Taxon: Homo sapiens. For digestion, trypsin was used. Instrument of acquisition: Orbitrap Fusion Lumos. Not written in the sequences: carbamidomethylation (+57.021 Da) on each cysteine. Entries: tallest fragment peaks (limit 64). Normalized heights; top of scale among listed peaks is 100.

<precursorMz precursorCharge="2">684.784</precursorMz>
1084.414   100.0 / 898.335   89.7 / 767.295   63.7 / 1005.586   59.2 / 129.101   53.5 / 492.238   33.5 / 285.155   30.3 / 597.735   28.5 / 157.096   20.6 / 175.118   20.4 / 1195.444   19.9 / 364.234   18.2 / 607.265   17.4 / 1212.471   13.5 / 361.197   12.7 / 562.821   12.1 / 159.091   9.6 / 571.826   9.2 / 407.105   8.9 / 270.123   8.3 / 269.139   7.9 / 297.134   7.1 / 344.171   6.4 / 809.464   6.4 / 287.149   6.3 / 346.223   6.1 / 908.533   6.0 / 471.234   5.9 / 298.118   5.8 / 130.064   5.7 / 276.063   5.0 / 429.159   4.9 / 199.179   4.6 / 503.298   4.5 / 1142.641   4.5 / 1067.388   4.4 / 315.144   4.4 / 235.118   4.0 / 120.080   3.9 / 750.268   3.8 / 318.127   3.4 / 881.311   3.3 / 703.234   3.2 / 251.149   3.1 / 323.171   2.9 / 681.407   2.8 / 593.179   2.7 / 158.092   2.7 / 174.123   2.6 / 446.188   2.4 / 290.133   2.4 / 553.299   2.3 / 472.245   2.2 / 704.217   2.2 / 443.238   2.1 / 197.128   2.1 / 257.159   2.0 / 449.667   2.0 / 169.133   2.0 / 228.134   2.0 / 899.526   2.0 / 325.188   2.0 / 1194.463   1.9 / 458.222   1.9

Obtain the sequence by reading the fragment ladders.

Since the precursor at m/z 684.784 has charge 2+, its neutral mass is 1367.553 Da.

Here is the y series, read from the C-terminus and starting from water plus a proton (19.018):
y1 175.118: +156.100 = R
y2 361.197: +186.079 = W
y3 492.238: +131.041 = M
y4 607.265: +115.027 = D
y5 767.295: +160.030 = C(+57.02)
y6 898.335: +131.040 = M
y7 1084.414: +186.079 = W
y8 1212.471: +128.057 = Q
Delta (MH+ - last y): 156.09 = a gap that fits R, or G + V (order open)

Series: b; read from: N-terminus; start: a proton (1.007):
b? 157.096: +156.089 = a gap that fits R, or G + V (order open)
b? 285.155: +128.059 = Q
b? 471.234: +186.079 = W

Combined: {156.089}QWMCDMWR. These steps give only the mass of each gap.

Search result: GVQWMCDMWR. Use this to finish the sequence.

The gap of 156.089 is GV, calculated 156.090.
Peptide mass: 1367.557 Da (calculated).

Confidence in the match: confident
Fragment assignments:
y1+ +R	175.12
y2+ +W	361.20
y3+ +M	492.24
y4+ +D	607.27
y5+ +C	767.30
y6+ +M	898.34
y6++	449.67
y7+ +W	1084.41
y8+ +Q	1212.47
b2+ +GV	157.10
b3+ +Q	285.16
b4+ +W	471.23
y1-NH3+	158.09
y2-NH3+	344.17
y5-NH3+	750.27
y6-NH3+	881.31
y7-NH3+	1067.39
y8-NH3+	1195.44
y8-H2O++	597.74
a2+	129.10
a3+	257.16
a4+	443.24
internal VQ	228.13
internal CD	276.06
internal QW-CO	287.15
internal WM-CO	290.13
internal QW	315.14
internal WM	318.13
internal MCD	407.11
internal QWM	446.19
internal WMCD	593.18
immonium W	159.09